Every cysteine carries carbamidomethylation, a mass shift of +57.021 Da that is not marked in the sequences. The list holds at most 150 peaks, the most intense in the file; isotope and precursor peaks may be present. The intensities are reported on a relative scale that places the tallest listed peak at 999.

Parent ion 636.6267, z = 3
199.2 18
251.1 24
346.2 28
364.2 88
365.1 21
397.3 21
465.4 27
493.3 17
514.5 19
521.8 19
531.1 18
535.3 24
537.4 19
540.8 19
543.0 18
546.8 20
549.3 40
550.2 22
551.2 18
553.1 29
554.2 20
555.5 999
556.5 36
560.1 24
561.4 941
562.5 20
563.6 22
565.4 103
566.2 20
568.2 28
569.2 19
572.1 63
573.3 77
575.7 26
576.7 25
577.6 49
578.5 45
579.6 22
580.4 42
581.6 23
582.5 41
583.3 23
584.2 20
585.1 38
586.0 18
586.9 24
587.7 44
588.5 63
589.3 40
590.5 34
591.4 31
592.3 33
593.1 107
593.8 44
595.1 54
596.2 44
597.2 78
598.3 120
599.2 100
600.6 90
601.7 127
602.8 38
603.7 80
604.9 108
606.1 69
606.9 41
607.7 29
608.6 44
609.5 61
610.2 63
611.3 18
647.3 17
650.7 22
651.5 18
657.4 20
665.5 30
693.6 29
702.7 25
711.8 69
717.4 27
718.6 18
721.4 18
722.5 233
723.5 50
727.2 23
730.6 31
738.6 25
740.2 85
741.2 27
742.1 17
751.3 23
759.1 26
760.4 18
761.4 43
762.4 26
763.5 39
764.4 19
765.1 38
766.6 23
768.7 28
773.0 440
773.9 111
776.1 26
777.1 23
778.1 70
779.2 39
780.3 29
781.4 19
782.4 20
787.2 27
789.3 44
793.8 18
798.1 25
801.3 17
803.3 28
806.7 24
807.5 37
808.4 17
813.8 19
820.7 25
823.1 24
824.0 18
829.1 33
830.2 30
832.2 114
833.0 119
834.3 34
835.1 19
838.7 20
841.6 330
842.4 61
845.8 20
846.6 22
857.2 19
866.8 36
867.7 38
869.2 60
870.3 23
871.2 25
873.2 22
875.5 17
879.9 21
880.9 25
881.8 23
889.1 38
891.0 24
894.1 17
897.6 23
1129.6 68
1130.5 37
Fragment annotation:
740.2  y6
565.4  y9++
722.5  y12++
841.6  y14++
561.4  y14+++
832.2  y14-H2O++
555.5  y14-H2O+++
593.1  y15-H2O+++
364.2  y3 or b3
773.0  y13++ or b13++
741.2  y6 isotope
Candidate peptides:
1) IIHTGEKPYECSECGK (99%)
Elemental formula: C80H126N22O28S2 | Matched intensity: 42% | Bonds covered: 4 of 15 | Precursor neutral mass: 1906.858 Da | Order not shown by the fragments: H3-T4, G5-K7, P8-E10, C11-K16

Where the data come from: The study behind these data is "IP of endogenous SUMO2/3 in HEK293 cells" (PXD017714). In terms of species, the sample is from Homo sapiens. Conditions of this sample: strain: HEK293 Flp-In T-REx; material: cells; genotype: tetracycline-inducible BirA*-glucocorticoid receptor (wild type GR); treatment: vehicle (ethanol); time: 2 h; temperature: heat shock 43 °C; extract: SUMO2/3 immunoprecipitation. Proteins were digested with trypsin. Note that the data were acquired on LTQ Orbitrap Elite with CID fragmentation. Low-resolution MS/MS; allow 0.5 m/z on fragment masses.